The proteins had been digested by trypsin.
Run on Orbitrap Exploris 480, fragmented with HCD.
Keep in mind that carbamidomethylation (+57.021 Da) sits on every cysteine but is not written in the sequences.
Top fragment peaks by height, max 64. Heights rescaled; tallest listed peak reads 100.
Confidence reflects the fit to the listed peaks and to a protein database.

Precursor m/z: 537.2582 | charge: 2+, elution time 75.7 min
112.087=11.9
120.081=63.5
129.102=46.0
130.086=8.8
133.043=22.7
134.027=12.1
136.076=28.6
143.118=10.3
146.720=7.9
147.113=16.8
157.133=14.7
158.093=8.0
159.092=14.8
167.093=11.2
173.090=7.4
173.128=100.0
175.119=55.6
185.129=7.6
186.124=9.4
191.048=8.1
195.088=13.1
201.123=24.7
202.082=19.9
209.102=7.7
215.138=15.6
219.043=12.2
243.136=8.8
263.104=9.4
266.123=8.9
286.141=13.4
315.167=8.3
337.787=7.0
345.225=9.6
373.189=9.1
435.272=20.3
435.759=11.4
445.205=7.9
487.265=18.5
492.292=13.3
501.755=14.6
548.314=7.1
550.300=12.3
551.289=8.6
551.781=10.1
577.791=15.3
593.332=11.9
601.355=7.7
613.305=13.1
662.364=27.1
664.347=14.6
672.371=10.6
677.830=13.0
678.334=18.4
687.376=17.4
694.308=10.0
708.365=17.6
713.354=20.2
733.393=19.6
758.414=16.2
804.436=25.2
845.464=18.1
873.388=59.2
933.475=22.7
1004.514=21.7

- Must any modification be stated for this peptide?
  No, nothing to report.

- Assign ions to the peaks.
  175.119 = y1; 435.272 = y3; 550.300 = y4; 713.354 = y5; 873.388 = y6; 201.123 = b2; 158.093 = y1-NH3; 173.128 = a2; 112.087 = immonium R-NH3; 120.081 = immonium F; 133.043 = immonium C(cam); 136.076 = immonium Y

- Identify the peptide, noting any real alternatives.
  #1 TVCYDIFR | 0.98

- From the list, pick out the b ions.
  b2.

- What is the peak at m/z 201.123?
  The signal at m/z 201.123 corresponds to b2, namely the first 2 residues (TV), charge 1+.